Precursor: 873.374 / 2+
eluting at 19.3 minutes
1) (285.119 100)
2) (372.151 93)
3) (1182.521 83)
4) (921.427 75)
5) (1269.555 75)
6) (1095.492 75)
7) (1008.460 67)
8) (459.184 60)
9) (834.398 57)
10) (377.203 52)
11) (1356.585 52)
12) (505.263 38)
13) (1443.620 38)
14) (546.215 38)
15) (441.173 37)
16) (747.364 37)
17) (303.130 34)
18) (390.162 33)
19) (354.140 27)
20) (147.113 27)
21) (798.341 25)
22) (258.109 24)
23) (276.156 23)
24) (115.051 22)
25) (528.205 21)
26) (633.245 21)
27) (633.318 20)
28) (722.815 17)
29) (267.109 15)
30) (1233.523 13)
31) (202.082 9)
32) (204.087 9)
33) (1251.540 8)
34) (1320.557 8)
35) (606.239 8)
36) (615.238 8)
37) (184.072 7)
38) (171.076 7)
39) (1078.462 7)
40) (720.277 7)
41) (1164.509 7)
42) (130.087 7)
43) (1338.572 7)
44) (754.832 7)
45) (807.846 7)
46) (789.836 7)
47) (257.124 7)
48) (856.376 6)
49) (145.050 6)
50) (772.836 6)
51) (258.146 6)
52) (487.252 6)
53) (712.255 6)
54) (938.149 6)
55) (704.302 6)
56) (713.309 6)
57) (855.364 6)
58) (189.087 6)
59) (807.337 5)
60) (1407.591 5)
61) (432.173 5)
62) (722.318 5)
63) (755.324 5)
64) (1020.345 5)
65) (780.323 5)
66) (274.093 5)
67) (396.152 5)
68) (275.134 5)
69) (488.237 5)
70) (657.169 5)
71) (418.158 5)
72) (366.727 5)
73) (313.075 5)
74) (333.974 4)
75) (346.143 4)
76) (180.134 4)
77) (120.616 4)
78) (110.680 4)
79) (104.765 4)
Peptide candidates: {"[Carbamyl]-ASTSSSSSSSSNQQTEK": "99%"}
Modified residues: carbamylation on the N-terminus
Calculated monoisotopic mass: 1744.7347 Da
Intensity explained: 78%
Cleavages seen: 16 of 16
Source protein: Ubiquitin-conjugating enzyme E2 E1 (UBE2E1, P51965)
Observed mass: 1744.733 Da
Order taken from the database: none
Fragment ions: 115.05 is b1; 130.09 is y1-NH3; 147.11 is y1; 171.08 is internal ST-H2O; 184.07 is b2-H2O; 189.09 is internal ST; 202.08 is b2; 257.12 is internal QQ; 258.15 is y2-H2O; 275.13 is a3; 276.16 is y2; 285.12 is b3-H2O; 303.13 is b3; 372.15 is b4-H2O; 377.20 is y3; 390.16 is b4; 459.18 is b5-H2O; 487.25 is y4-H2O; 488.24 is y4-NH3; 505.26 is y4; 546.22 is b6-H2O; 633.25 is b7-H2O; 633.32 is y5; 713.31 is y14-H2O^2+; 720.28 is b8-H2O; 722.32 is y14^2+; 747.36 is y6; 772.84 is y15^2+; 807.85 is y16-NH3^2+; 834.40 is y7; 921.43 is y8; 1008.46 is y9; 1078.46 is y10-NH3; 1095.49 is y10; 1164.51 is y11-H2O; 1182.52 is y11; 1251.54 is y12-H2O; 1269.56 is y12; 1338.57 is y13-H2O; 1356.59 is y13; 1443.62 is y14

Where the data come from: Species: Homo sapiens. Sample conditions: material: cells; strain: 143B.TK- and its rho0 derivative (mixed); method: SILAC labelling, Q Exactive; silac mix: rho0 cells versus parental 143B.TK- cells. Digestion enzyme: trypsin. Fragmentation | HCD.